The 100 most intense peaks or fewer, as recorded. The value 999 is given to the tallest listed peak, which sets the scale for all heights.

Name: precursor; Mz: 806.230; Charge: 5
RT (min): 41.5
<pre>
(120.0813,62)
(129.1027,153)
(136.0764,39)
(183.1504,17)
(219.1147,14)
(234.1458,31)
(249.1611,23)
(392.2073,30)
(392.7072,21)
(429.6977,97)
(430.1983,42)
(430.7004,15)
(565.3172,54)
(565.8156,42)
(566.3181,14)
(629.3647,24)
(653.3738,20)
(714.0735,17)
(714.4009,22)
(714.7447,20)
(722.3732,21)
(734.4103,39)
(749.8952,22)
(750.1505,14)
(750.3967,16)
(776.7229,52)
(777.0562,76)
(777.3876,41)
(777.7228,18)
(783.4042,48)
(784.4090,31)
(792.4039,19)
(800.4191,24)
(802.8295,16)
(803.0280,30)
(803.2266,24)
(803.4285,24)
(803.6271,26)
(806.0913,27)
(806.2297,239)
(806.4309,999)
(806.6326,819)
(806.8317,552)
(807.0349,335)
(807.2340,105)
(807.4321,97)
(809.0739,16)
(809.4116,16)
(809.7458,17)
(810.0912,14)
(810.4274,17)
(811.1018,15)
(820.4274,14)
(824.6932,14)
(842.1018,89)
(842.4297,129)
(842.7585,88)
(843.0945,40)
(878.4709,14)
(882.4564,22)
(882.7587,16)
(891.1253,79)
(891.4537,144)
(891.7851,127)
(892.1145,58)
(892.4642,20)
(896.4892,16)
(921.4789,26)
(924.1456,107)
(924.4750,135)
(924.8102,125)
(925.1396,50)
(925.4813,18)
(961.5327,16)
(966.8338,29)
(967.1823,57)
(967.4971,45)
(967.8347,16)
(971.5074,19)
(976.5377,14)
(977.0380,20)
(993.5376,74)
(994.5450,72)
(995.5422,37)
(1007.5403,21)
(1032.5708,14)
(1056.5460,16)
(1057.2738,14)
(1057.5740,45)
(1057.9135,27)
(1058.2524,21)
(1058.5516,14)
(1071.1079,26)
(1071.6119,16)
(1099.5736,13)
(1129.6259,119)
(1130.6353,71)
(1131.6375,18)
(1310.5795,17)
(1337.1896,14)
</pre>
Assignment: RDWERDPEAVLDRVEQLGYPVFVKPANLGSSVGISK
Reliability: 0.90
Modifications: none
Matched intensity: 75%
Backbone bonds with an ion: 12 of 35
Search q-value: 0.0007
Precursor neutral mass: 4026.114 Da
Order not fixed by the main ion series: R1-D6, P7-G18, N27-L28, G29-I34, S35-K36
Labelled peaks: [(806.4309, "precursor^5 M+1"), (806.6326, "precursor^5 M+2"), (806.8317, "precursor^5 M+3"), (806.2297, "precursor^5"), (129.1027, "y1-H2O"), (891.4537, "b22+++ M+1"), (924.4750, "b23+++ M+1"), (842.4297, "b21+++ M+1"), (891.7851, "b22+++ M+2"), (924.8102, "b23+++ M+2"), (1129.6259, "y12"), (924.1456, "b23+++"), (429.6977, "b6++"), (842.1018, "b21+++"), (842.7585, "b21+++ M+2"), (891.1253, "b22+++"), (777.0562, "b19+++ M+1"), (1130.6353, "y12 M+1"), (120.0813, "immonium F"), (892.1145, "b22+++ M+3"), (565.3172, "y12++"), (776.7229, "b19+++"), (925.1396, "b23+++ M+3"), (565.8156, "y12++ M+1"), (430.1983, "b6++ M+1"), (777.3876, "b19+++ M+2"), (843.0945, "b21+++ M+3"), (136.0764, "immonium Y"), (734.4103, "y8"), (234.1458, "y2"), (803.0280, "precursor-NH3^5 M+1"), (966.8338, "b24+++"), (803.2266, "precursor-NH3^5 M+2"), (629.3647, "y13++"), (803.4285, "precursor-NH3^5 M+3"), (1007.5403, "precursor++++"), (722.3732, "b18+++"), (777.7228, "b19+++ M+3"), (1131.6375, "y12 M+2"), (809.7458, "b20+++ M+2"), (809.0739, "b20+++"), (802.8295, "precursor-NH3^5"), (809.4116, "b20+++ M+1"), (961.5327, "y10"), (430.7004, "b6++ M+2"), (1057.2738, "y30+++"), (1032.5708, "y11"), (566.3181, "y12++ M+2")]

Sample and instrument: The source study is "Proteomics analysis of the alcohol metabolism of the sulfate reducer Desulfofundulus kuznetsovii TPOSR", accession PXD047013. Sample: Desulfofundulus sp. TPOSR. Sample details: strain: TPOSR (DSM 110707); genome: GCF_011393055.1; material: cells; treatment: lactate (20 mM) as electron donor; time: mid-exponential phase. Digested with trypsin. Recorded with HCD fragmentation (instrument: Orbitrap Exploris 480).